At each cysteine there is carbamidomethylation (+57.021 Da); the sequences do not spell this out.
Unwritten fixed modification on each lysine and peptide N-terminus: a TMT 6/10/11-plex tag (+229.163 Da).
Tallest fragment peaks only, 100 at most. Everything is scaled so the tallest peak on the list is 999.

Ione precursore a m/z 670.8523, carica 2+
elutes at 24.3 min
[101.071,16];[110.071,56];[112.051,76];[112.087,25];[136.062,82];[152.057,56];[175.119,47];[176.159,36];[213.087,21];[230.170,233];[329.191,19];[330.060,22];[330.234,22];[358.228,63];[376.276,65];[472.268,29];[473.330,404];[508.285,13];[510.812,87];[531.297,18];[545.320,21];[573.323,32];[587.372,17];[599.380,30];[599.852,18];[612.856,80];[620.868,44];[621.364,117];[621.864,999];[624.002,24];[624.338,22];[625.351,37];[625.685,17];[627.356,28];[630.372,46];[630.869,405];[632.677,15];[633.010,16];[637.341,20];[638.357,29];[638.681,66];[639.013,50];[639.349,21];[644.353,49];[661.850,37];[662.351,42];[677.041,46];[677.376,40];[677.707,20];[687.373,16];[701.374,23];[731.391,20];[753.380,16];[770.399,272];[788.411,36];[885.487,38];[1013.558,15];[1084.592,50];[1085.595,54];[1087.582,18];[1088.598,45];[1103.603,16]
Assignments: y1 (376.276); y2 (473.330); b1 (358.228); b2 (472.268); b3 (573.323); b4 (644.353); b5 (701.374); y4-98 (599.380); y7-98 (885.487); b6-98 (770.399); a1 (330.234); a3 (545.320); precursor-98^2 (621.864); precursor-18^2 (661.850); precursor-17^2 (662.351); Q immonium (101.071); cleaved tag (230.170)
Ranked matches: {"QNTAGS[Phospho]PK": 0.99}
Mods: phosphorylation on S6; Calculated monoisotopic mass: 1339.6903 Da; Precursor mass error: -0.2 ppm; Bond coverage: 7 of 7; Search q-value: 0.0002; Observed mass: 1339.690 Da; Order not fixed by the main ion series: none

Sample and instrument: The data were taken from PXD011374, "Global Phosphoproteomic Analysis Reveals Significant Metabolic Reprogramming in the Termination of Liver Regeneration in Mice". The sample under study is from Mus musculus. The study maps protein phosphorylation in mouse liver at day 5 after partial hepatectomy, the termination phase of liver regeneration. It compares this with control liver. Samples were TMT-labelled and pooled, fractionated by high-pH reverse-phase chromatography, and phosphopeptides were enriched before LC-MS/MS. Conditions of this sample: material: liver; extract: phosphopeptides (IMAC enrichment). Digestion: trypsin. For these measurements the instrument was Q Exactive Plus and fragmentation was done by HCD.